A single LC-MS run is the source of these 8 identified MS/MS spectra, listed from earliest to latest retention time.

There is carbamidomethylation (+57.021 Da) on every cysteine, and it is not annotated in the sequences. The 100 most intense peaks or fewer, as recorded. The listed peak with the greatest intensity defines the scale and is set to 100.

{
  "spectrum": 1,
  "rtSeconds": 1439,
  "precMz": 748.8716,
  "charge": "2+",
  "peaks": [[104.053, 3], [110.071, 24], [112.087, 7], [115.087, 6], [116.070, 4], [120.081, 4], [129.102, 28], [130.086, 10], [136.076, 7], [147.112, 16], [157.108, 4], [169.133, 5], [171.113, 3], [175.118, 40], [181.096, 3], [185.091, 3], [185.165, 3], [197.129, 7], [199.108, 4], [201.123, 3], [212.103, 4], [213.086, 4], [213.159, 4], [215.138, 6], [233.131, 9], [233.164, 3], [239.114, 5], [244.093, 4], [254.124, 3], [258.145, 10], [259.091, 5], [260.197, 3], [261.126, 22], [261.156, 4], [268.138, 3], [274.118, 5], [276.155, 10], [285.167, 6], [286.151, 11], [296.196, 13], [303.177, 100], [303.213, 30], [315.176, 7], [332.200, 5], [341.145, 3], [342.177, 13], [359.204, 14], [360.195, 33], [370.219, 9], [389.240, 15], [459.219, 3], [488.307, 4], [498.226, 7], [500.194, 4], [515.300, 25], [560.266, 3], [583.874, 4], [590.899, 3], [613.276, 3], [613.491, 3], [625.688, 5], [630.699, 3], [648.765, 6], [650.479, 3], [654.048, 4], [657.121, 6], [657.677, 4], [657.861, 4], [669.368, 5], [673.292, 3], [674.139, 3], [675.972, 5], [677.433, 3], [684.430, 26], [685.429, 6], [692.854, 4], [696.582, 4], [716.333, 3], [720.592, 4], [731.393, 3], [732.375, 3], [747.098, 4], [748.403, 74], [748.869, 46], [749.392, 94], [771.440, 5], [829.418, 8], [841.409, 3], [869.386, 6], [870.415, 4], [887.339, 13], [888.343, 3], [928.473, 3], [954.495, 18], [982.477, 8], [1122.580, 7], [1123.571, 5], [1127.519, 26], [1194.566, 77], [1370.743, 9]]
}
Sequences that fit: {"VNRPCQNIPDQR": "high"}
Labelled peaks: 112.087 (imm. R-NH3) | 157.108 (y1-H2O) | 175.118 (y1) | 285.167 (y2-H2O) | 286.151 (y2-NH3) | 303.177 (y2) | 341.145 (int PDQ) | 370.219 (b3) | 498.226 (y4-NH3) | 500.194 (int PCQN) | 613.276 (int PCQNI) | 748.869 (precursor(2+)) | 1127.519 (y9) | 1194.566 (b10)

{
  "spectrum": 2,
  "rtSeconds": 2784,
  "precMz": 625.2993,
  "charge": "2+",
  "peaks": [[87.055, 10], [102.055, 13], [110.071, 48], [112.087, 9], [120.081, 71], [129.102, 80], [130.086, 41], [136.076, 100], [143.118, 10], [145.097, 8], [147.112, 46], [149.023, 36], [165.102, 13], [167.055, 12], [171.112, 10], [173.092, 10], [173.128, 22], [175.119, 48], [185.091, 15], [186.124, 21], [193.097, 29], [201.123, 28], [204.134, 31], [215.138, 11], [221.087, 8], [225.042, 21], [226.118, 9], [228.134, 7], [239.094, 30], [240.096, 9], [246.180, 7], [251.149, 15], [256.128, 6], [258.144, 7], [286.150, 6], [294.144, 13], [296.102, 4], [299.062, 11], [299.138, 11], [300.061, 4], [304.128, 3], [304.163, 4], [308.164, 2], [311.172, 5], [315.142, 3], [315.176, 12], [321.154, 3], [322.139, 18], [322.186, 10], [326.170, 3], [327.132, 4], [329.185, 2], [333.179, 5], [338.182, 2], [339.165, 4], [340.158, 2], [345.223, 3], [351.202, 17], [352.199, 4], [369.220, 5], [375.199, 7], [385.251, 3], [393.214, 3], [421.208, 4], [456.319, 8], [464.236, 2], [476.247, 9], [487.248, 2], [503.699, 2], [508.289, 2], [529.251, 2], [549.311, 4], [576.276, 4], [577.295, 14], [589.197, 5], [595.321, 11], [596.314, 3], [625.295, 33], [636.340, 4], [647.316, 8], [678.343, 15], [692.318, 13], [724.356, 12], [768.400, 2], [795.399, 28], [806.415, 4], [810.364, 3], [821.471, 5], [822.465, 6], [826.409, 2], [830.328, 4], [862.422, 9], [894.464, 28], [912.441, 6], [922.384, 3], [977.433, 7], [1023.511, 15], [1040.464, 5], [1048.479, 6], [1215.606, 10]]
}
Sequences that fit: {"TTANGIYCPPR": "high"}
Labelled peaks: 87.055 (imm. N) | 112.087 (imm. R-NH3) | 136.076 (imm. Y) | 175.119 (y1) | 185.091 (b2-H2O) | 256.128 (b3-H2O) | 352.199 (y3-NH3) | 369.220 (y3) | 529.251 (y4) | 692.318 (y5) | 862.422 (y7)

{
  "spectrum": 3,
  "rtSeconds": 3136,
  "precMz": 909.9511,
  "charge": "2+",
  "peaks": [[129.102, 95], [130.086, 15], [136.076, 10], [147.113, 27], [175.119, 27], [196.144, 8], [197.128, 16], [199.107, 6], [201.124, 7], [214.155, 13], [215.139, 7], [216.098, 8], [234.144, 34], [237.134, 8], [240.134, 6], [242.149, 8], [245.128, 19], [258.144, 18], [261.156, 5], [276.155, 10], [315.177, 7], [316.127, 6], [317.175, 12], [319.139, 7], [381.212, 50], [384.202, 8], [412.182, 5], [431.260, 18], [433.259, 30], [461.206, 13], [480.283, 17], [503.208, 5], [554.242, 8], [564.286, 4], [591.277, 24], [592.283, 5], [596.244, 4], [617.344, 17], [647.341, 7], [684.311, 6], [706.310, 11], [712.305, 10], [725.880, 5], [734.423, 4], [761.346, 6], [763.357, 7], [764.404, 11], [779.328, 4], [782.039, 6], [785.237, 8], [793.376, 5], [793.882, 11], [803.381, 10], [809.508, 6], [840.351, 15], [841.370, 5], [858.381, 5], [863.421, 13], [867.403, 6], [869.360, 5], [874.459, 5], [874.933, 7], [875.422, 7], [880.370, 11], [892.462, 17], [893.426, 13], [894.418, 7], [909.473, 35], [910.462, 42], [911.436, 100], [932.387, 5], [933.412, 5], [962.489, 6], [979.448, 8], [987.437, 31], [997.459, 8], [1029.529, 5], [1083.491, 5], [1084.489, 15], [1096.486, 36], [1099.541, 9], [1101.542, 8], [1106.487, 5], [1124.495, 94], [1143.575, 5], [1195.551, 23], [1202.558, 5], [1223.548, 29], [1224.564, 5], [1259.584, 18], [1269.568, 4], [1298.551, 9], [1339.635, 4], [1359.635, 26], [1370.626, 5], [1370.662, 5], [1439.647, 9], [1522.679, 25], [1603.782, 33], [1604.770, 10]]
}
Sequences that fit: {"SKPFTDNHQFHVFSK": "very high"}
Labelled peaks: 129.102 (y1-H2O) | 130.086 (y1-NH3) | 147.113 (y1) | 199.107 (b2-NH3) | 234.144 (y2) | 381.212 (y3) | 384.202 (int FHV) | 461.206 (int PFTD) | 480.283 (y4) | 617.344 (y5) | 712.305 (int PFTDNH) | 764.404 (y6) | 793.376 (b13(2+)) | 793.882 (y13-NH3(2+)) | 874.459 (y7-H2O) | 892.462 (y7) | 1029.529 (y8) | 1143.575 (y9) | 1202.558 (b10) | 1339.635 (b11) | 1359.635 (y11) | 1603.782 (y13)

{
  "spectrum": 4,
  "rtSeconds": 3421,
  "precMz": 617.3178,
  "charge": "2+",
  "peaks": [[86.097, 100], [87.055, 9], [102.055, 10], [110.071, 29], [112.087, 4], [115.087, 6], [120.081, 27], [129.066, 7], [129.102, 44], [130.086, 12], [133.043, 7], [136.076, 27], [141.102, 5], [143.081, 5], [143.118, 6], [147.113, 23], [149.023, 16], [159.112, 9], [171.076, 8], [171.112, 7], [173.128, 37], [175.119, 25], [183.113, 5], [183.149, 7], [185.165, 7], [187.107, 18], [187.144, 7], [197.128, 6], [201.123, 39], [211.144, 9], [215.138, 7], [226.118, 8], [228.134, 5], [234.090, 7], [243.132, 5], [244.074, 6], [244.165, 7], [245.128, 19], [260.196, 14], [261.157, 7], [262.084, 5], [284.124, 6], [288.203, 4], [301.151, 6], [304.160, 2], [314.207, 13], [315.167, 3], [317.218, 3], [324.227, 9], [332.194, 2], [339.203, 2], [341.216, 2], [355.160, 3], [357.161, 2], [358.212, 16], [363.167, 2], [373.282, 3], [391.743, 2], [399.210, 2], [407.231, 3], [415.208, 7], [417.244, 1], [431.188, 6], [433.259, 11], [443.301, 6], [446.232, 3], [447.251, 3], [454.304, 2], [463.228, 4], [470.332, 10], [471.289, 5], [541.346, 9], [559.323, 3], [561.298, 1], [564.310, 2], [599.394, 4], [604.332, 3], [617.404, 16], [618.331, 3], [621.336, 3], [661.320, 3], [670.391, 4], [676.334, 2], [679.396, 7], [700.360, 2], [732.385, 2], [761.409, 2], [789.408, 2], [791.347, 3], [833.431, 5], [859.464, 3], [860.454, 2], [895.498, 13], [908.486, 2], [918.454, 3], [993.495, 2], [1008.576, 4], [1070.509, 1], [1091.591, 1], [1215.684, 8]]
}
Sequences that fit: {"CTISNVLNANK": "very high"}
Labelled peaks: 86.097 (imm. L/I) | 87.055 (imm. N) | 129.102 (y1-H2O) | 130.086 (y1-NH3) | 133.043 (a1) | 147.113 (y1) | 234.090 (a2) | 244.074 (b2-H2O) | 261.157 (y2) | 262.084 (b2) | 301.151 (int SNV) | 315.167 (y3-NH3) | 332.194 (y3) | 357.161 (b3-H2O) | 446.232 (y4) | 559.323 (y5) | 859.464 (y8) | 1070.509 (b10-NH3)

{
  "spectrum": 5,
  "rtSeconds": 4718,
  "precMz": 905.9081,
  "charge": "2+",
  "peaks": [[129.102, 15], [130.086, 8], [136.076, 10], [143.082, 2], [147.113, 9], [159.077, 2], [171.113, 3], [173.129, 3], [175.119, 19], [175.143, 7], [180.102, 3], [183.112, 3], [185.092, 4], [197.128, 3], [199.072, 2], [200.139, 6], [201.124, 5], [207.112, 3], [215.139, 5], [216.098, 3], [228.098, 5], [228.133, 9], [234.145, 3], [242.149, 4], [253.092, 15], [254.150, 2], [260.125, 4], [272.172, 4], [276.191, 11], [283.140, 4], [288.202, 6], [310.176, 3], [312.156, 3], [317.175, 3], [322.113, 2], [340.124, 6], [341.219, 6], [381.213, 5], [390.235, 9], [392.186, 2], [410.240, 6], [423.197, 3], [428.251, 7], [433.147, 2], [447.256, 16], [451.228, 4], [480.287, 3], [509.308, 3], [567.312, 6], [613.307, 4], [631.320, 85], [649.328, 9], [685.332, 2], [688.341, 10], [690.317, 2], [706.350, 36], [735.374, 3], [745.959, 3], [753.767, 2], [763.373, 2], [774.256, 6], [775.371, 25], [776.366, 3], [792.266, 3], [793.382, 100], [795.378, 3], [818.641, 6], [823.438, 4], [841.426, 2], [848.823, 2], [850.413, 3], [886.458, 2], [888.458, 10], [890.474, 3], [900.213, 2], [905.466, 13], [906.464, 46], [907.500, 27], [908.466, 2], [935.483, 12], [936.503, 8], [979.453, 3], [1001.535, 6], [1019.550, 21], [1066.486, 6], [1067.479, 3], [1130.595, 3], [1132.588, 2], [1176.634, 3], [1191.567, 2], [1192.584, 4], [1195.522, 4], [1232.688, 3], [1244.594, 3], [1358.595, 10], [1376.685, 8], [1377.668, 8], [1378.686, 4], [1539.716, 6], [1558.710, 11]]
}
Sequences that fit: {"HDSLYESESIMAGTDR": "high"}
Labelled peaks: 136.076 (imm. Y) | 175.119 (y1) | 253.092 (b2) | 322.113 (b3-H2O) | 340.124 (b3) | 763.373 (y7) | 850.413 (y8) | 979.453 (y9) | 1066.486 (y10) | 1195.522 (y11) | 1358.595 (y12) | 1558.710 (y14)

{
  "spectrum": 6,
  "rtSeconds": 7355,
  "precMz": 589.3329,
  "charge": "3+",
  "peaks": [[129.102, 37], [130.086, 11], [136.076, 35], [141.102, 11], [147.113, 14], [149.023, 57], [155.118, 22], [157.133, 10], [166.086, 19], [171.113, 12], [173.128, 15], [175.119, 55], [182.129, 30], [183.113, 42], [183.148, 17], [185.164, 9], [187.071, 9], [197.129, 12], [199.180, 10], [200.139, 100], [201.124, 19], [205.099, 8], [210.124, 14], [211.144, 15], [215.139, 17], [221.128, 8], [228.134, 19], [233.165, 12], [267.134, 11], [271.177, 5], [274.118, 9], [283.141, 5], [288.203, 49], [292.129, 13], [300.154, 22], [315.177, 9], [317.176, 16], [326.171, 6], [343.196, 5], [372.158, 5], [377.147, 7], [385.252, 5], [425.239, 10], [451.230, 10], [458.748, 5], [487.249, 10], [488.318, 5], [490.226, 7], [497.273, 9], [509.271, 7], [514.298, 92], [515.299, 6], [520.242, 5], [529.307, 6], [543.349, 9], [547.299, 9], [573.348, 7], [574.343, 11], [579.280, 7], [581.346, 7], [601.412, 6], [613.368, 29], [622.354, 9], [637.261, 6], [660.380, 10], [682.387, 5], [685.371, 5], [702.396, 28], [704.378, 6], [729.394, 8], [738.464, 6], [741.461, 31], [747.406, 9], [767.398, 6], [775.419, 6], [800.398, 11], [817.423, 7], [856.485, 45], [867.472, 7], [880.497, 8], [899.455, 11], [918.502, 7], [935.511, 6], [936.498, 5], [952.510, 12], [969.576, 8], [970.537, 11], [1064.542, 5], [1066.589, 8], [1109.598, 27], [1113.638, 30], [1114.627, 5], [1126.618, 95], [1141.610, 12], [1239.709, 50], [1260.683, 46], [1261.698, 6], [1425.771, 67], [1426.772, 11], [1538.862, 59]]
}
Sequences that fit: {"QVIGELPLVDEELRR": "very high"}
Labelled peaks: 175.119 (y1) | 200.139 (a2) | 210.124 (b2-H2O) | 228.134 (b2) | 300.154 (int IGE) | 425.239 (int PLVD) | 458.748 (y7(2+)) | 509.271 (b5-H2O) | 573.348 (y4) | 622.354 (b6-H2O) | 685.371 (y5-NH3) | 702.396 (y5) | 704.378 (y12-H2O(2+)) | 800.398 (y6-NH3) | 817.423 (y6) | 899.455 (y7-NH3) | 1109.598 (y9-NH3) | 1126.618 (y9) | 1239.709 (y10) | 1425.771 (y12) | 1426.772 (y12 iso1) | 1538.862 (y13)

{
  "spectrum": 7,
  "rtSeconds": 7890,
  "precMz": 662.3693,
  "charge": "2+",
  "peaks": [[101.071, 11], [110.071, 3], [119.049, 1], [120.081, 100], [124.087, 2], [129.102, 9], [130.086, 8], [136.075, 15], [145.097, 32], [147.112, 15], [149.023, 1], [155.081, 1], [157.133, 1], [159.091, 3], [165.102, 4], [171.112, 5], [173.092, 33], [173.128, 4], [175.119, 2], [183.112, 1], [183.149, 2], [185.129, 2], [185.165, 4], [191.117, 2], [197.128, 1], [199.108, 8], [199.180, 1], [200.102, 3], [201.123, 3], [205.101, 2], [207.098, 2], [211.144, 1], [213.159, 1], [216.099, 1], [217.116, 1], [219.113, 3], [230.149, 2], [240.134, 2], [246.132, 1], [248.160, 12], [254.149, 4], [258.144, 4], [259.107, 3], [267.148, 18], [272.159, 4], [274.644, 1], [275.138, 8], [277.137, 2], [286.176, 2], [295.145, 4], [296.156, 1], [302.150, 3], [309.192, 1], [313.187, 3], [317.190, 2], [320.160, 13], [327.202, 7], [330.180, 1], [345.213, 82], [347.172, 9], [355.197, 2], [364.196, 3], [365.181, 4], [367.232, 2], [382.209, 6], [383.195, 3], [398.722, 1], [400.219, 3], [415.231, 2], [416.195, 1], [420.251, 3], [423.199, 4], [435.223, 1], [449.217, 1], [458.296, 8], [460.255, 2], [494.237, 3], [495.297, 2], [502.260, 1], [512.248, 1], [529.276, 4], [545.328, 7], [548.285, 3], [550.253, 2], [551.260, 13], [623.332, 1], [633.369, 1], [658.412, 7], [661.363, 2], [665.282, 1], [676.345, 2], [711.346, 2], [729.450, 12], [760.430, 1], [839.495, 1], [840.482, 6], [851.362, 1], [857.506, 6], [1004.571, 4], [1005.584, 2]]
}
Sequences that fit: {"TAFFQALSIPTK": "very high"}
Labelled peaks: 101.071 (imm. Q) | 120.081 (imm. F) | 129.102 (y1-H2O) | 130.086 (y1-NH3) | 145.097 (a2) | 147.112 (y1) | 155.081 (b2-H2O) | 157.133 (int AL-CO) | 171.112 (int PT-CO) | 173.092 (b2) | 173.128 (int LS-CO) | 183.112 (int LS-H2O) | 183.149 (int IP-CO) | 185.129 (int AL) | 191.117 (int AF-CO) | 199.108 (int PT) | 200.102 (int QA) | 201.123 (int LS) | 211.144 (int IP) | 219.113 (int AF) | 230.149 (y2-H2O) | 248.160 (y2) | 254.149 (int ALS-H2O) | 267.148 (int FF-CO) | 272.159 (int ALS) | 295.145 (int FF) | 302.150 (b3-H2O) | 313.187 (int QAL) | 320.160 (b3) | 327.202 (y3-H2O) | 345.213 (y3) | 347.172 (int FQA) | 400.219 (int QALS) | 420.251 (y8-H2O(2+)) | 423.199 (int FFQ) | 449.217 (b4-H2O) | 458.296 (y4) | 460.255 (int FQAL) | 494.237 (int AFFQ) | 545.328 (y5) | 658.412 (y6) | 729.450 (y7) | 839.495 (y8-H2O) | 840.482 (y8-NH3) | 857.506 (y8) | 1004.571 (y9)

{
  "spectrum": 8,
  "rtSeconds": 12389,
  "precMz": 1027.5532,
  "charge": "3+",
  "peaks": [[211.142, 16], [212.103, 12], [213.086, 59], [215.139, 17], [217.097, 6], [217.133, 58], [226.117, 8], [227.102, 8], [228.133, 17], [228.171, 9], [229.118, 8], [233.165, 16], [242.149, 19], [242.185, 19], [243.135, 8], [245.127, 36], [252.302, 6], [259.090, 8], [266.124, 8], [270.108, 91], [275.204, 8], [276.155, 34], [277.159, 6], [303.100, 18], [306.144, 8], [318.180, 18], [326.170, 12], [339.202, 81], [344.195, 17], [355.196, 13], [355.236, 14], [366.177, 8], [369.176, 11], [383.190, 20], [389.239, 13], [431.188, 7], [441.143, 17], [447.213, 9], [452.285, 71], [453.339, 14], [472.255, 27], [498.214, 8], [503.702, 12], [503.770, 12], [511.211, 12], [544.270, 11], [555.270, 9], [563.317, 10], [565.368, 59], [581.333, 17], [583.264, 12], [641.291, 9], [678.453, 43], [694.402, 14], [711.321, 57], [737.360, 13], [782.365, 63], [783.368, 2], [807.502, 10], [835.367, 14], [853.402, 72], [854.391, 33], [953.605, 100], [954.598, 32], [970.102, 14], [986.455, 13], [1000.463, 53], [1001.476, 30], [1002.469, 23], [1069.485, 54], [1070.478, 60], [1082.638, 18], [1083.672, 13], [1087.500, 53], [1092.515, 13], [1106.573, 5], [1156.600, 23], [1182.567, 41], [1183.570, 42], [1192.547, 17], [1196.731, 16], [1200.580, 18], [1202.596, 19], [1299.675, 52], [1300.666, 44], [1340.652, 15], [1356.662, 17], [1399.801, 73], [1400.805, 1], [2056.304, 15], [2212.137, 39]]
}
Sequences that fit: {"TVMNHQAAFSLVGPDLGFIEPLQLLLKE": "very high"}
Labelled peaks: 270.108 (int GPD) | 276.155 (y2) | 277.159 (y2 iso1) | 306.144 (int AFS) | 318.180 (int LGF) | 326.170 (int PDL) | 339.202 (int PLQ) | 355.236 (int LQL) | 369.176 (int VGPD) | 383.190 (int GPDL) | 389.239 (y3) | 452.285 (int PLQL) | 511.211 (int MNHQ) | 555.270 (a5) | 565.368 (int PLQLL) | 583.264 (b5) | 678.453 (int PLQLLL) | 711.321 (b6) | 782.365 (b7) | 783.368 (b7 iso1) | 853.402 (b8) | 953.605 (y8) | 1000.463 (b9) | 1069.485 (b10-H2O) | 1070.478 (b10-NH3) | 1082.638 (y9) | 1087.500 (b10) | 1182.567 (b11-H2O) | 1183.570 (b11-NH3) | 1200.580 (b11) | 1299.675 (b12) | 1356.662 (b13) | 1399.801 (y12) | 1400.805 (y12 iso1)

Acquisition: The origin of the sample is Schistosoma mansoni. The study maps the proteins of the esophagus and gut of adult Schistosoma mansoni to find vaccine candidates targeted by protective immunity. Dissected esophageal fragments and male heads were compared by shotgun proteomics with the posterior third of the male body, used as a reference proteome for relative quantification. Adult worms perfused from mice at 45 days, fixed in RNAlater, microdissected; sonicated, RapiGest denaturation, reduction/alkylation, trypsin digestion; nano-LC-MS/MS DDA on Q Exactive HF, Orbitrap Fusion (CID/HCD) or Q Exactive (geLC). Sample details: material: male head; time: adult, 45 days after mouse infection; sex: male. Cleaved with trypsin.